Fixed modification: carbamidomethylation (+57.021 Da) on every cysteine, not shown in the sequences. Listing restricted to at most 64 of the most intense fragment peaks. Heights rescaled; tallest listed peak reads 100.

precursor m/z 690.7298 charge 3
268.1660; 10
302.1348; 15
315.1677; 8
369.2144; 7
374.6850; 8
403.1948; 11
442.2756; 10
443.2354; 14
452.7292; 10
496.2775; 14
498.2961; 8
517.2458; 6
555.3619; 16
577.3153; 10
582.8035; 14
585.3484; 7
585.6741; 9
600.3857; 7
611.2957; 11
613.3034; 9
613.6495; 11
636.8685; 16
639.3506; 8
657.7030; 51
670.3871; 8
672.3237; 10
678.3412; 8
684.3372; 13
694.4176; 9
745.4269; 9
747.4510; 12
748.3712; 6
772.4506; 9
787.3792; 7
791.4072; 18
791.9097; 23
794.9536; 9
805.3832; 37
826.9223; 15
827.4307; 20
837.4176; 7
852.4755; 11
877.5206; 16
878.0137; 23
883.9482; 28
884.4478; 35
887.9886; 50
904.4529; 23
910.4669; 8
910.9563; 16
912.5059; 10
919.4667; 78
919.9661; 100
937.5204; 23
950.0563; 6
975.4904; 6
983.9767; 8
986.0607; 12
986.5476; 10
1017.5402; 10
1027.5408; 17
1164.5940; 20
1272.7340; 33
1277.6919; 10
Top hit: VPVADVLVIHDELDLPLGR, 90%
Formula: C94H156N24O28
Explained intensity: 28%
Backbone bonds with an ion: 14 of 18
Organism: Myxococcus xanthus
Measured neutral mass: 2069.168 Da
Interpreted peaks:
268.1660; 10 [PVA internal]
302.1348; 15 [unassigned]
315.1677; 8 [unassigned]
369.2144; 7 [unassigned]
374.6850; 8 [unassigned]
403.1948; 11 [unassigned]
442.2756; 10 [y4]
443.2354; 14 [unassigned]
452.7292; 10 [unassigned]
496.2775; 14 [unassigned]
498.2961; 8 [unassigned]
517.2458; 6 [unassigned]
555.3619; 16 [y5]
577.3153; 10 [unassigned]
582.8035; 14 [y10 2+]
585.3484; 7 [unassigned]
585.6741; 9 [unassigned]
600.3857; 7 [unassigned]
611.2957; 11 [unassigned]
613.3034; 9 [unassigned]
613.6495; 11 [unassigned]
636.8685; 16 [unassigned]
639.3506; 8 [y11 2+]
657.7030; 51 [y18 3+]
670.3871; 8 [y6]
672.3237; 10 [unassigned]
678.3412; 8 [unassigned]
684.3372; 13 [unassigned]
694.4176; 9 [b7]
745.4269; 9 [y13 2+]
747.4510; 12 [unassigned]
748.3712; 6 [unassigned]
772.4506; 9 [unassigned]
787.3792; 7 [unassigned]
791.4072; 18 [unassigned]
791.9097; 23 [unassigned]
794.9536; 9 [y14 2+]
805.3832; 37 [unassigned]
826.9223; 15 [unassigned]
827.4307; 20 [unassigned]
837.4176; 7 [unassigned]
852.4755; 11 [y15 2+]
877.5206; 16 [unassigned]
878.0137; 23 [unassigned]
883.9482; 28 [unassigned]
884.4478; 35 [unassigned]
887.9886; 50 [y16 2+]
904.4529; 23 [unassigned]
910.4669; 8 [unassigned]
910.9563; 16 [unassigned]
912.5059; 10 [y8]
919.4667; 78 [unassigned]
919.9661; 100 [unassigned]
937.5204; 23 [y17 2+]
950.0563; 6 [unassigned]
975.4904; 6 [unassigned]
983.9767; 8 [unassigned]
986.0607; 12 [y18 2+]
986.5476; 10 [unassigned]
1017.5402; 10 [unassigned]
1027.5408; 17 [y9]
1164.5940; 20 [y10]
1272.7340; 33 [unassigned]
1277.6919; 10 [y11]
Probably co-isolated: VAGSPIGTIPIDSLFSPIRK [z=3] - b4 315.1677, y5 600.3857, y6 747.4510, y11 1272.7340

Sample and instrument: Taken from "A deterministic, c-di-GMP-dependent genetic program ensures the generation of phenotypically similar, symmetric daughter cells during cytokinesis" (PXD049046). The sample was sourced from Myxococcus xanthus. Sample details: material: cells; treatment: biotin 100 µM and cephalexin 35 µg/ml; time: 4 h; medium: 1% CTT liquid medium; extract: streptavidin enrichment of biotinylated proteins, on-bead tryptic digest. Digestion of the proteins employed trypsin. Precursors were fragmented using HCD; instrument: Orbitrap Exploris 480.